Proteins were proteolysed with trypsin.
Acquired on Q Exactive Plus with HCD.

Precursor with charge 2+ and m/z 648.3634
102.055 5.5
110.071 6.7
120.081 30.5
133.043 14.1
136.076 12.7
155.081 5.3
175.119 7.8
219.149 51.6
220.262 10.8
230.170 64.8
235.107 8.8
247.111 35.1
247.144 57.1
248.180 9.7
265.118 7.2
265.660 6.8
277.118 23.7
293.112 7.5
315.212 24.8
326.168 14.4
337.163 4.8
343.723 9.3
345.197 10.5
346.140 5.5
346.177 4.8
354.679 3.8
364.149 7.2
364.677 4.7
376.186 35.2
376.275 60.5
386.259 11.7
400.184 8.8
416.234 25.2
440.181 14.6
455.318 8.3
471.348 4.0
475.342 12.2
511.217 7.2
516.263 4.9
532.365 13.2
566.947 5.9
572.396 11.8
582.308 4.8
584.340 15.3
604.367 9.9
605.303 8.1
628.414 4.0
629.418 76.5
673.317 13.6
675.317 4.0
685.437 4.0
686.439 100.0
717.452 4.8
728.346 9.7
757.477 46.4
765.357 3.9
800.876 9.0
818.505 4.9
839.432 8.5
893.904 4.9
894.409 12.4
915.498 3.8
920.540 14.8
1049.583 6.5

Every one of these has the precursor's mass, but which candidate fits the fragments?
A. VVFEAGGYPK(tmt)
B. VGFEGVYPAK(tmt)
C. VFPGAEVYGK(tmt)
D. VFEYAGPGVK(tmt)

Answer D: VFEYAGPGVK(tmt).

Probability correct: 0.99
Ion assignments: imm. E = 102.055; imm. F = 120.081; imm. Y = 136.076; internal-GP = 155.081; a2 = 219.149; cleaved tag = 230.170; internal-YA = 235.107; b2 = 247.144; internal-EY-CO = 265.118; internal-FE = 277.118; internal-EY = 293.112; y5++ = 343.723; internal-EYA-H2O = 346.140; internal-EYA = 364.149; b3 = 376.186; y1 = 376.275; internal-FEY = 440.181; y2 = 475.342; internal-FEYA = 511.217; y3 = 532.365; y4 = 629.418; y5 = 686.439; y6 = 757.477; y7 = 920.540; y8 = 1049.583